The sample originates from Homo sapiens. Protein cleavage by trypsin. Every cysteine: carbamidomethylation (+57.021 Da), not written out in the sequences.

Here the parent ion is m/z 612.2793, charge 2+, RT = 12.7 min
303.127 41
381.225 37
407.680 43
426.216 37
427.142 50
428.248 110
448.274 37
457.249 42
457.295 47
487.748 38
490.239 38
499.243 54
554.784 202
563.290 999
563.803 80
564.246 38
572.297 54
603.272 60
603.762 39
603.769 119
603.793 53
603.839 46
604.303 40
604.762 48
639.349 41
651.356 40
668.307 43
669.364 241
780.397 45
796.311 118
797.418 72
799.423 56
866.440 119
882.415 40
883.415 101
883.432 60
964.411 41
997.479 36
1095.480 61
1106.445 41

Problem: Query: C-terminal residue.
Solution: Residue: lysine (K).

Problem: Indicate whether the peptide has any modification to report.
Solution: Yes - phosphorylation on S3.

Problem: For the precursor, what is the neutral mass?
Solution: 1222.544 Da. Working: subtract the proton mass 1.00728 from the m/z, then multiply by 2.

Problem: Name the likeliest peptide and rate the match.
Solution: KMS(ph)QPGSPSPK, confident, 99%

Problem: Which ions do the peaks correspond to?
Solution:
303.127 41 ?
381.225 37 ?
407.680 43 ?
426.216 37 ?
427.142 50 b3
428.248 110 y4
448.274 37 ?
457.249 42 ?
457.295 47 ?
487.748 38 ?
490.239 38 b10-H3PO4^2
499.243 54 y10-H3PO4^2
554.784 202 ?
563.290 999 precursor-H3PO4^2
563.803 80 ?
564.246 38 ?
572.297 54 y6
603.272 60 precursor-H2O^2
603.762 39 precursor-NH3^2
603.769 119 ?
603.793 53 ?
603.839 46 ?
604.303 40 ?
604.762 48 ?
639.349 41 ?
651.356 40 y7-H2O
668.307 43 ?
669.364 241 y7
780.397 45 y8-NH3
796.311 118 b7
797.418 72 y8
799.423 56 ?
866.440 119 y9-H3PO4
882.415 40 b9-H3PO4
883.415 101 ?
883.432 60 ?
964.411 41 y9
997.479 36 y10-H3PO4
1095.480 61 ?
1106.445 41 ?

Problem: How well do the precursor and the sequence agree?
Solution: The m/z calculates to 612.2781, so the error is +1.9 ppm.

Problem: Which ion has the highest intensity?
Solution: m/z: 563.290 | Ion: precursor-H3PO4^2 | Description: the whole peptide after loss of phosphoric acid